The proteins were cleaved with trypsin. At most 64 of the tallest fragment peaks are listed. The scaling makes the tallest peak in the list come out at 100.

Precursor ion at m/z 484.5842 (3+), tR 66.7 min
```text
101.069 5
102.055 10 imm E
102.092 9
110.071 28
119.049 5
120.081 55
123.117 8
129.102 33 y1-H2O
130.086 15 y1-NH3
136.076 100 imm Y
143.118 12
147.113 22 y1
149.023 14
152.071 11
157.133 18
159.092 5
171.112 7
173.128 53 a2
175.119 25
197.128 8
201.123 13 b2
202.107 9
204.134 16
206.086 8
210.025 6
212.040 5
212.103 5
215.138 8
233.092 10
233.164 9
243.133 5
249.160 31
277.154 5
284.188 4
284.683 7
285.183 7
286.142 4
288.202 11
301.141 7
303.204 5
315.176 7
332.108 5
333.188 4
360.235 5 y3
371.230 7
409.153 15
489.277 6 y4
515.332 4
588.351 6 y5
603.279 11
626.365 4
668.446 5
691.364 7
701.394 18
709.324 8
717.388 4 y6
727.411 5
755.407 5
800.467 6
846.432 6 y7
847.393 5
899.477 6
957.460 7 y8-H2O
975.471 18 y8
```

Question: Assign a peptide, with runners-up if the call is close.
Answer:
#1 SLYIEEEVEGRK (confidence 99%)

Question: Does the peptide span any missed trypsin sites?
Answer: 1 altogether: after R11.

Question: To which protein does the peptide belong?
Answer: LTD domain-containing protein (A0A5K4FFR4), residues 241 to 252.

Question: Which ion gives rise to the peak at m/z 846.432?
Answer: m/z: 846.432 | Ion: y7 | Description: the last 7 residues (EEVEGRK), charge 1+

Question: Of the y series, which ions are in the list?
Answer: y1, y3, y4, y5, y6, y7 and y8.